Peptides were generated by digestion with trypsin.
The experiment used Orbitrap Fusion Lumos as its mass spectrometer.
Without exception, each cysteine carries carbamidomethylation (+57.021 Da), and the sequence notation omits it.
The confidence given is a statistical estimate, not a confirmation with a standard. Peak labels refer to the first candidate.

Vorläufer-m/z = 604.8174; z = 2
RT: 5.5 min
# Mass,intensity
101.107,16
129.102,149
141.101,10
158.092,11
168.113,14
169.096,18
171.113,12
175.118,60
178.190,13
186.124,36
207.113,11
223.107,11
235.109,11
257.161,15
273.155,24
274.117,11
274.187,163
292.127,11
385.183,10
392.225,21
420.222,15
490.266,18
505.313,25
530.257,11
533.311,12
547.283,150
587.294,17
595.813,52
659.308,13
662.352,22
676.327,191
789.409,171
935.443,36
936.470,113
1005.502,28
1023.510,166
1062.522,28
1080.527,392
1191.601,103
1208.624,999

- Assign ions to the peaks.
  175.118: y1 | 274.187: y2 | 490.266: y4 | 547.283: y5 | 676.327: y6 | 789.409: y7 | 936.470: y8 | 1023.510: y9 | 1080.527: y10 | 186.124: b2 | 273.155: b3 | 420.222: b4 | 533.311: b5 | 662.352: b6 | 935.443: b9 | 158.092: y1-NH3 | 257.161: y2-NH3 | 530.257: y5-NH3 | 659.308: y6-NH3 | 1005.502: y9-H2O | 1062.522: y10-H2O | 168.113: b2-H2O | 169.096: b2-NH3 | 101.107: a1 | 505.313: a5 | 595.813: parent-H2O++ | 1208.624: parent | 207.113: internal SF-CO | 235.109: internal SF | 274.117: internal GSF-H2O | 292.127: internal GSF

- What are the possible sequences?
  - KGSFLEGSEVR 0.99

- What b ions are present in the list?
  b2, b3, b4, b5, b6 and b9.

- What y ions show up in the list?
  y1, y2, y4, y5, y6, y7, y8, y9 and y10.

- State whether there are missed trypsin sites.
  1: after K1.